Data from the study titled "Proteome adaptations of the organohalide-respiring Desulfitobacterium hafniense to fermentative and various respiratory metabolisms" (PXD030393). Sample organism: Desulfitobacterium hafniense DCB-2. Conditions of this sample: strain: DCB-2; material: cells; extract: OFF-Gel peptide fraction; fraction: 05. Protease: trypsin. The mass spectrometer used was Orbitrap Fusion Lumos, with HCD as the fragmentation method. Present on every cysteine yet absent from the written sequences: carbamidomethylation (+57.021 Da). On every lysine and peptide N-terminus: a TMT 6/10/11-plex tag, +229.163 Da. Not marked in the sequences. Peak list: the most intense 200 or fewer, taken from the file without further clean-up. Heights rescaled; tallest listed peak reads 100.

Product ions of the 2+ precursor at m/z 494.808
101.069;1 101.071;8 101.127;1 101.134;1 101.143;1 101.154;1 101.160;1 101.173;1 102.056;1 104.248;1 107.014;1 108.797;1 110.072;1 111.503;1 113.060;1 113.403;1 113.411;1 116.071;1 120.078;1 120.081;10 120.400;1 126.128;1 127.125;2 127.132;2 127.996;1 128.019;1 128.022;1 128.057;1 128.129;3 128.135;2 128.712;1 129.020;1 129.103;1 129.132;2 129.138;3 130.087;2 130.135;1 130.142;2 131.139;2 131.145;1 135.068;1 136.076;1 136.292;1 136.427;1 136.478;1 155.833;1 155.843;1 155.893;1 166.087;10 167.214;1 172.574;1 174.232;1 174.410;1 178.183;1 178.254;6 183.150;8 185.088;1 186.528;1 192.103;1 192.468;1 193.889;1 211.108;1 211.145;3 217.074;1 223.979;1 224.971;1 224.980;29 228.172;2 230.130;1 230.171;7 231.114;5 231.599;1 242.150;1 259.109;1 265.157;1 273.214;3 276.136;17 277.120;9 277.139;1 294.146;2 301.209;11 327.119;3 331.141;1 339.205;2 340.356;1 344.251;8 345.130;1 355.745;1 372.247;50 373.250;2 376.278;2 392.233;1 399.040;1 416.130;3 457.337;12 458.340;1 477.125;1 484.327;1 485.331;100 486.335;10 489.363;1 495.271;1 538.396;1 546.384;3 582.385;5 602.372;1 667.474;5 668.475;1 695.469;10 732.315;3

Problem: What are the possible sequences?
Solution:
1. AAIPLQF, 0.99

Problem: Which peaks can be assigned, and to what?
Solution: 101.071 (Q immonium), 120.081 (F immonium), 126.128 (reporter), 127.125 (reporter), 127.132 (reporter), 128.129 (reporter), 128.135 (reporter), 129.132 (reporter), 129.138 (reporter), 130.135 (reporter), 130.142 (reporter), 131.139 (reporter), 131.145 (reporter), 166.087 (y1), 183.150 (int(IP-CO)), 211.145 (int(IP)), 230.171 (whole tag), 242.150 (int(LQ)), 273.214 (a1), 276.136 (y2-H2O), 277.120 (y2-NH3), 277.139 (y2-H2O+i), 294.146 (y2), 301.209 (b1), 339.205 (int(PLQ)), 344.251 (a2), 372.247 (b2), 373.250 (b2+i), 457.337 (a3), 458.340 (a3+i), 485.331 (b3), 486.335 (b3+i), 582.385 (b4), 667.474 (a5), 668.475 (a5+i), 695.469 (b5)

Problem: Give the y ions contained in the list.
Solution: y1 and y2.

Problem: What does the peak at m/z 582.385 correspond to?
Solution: You are looking at b4 at m/z 582.385, which corresponds to the first 4 residues (AAIP), charge 1+.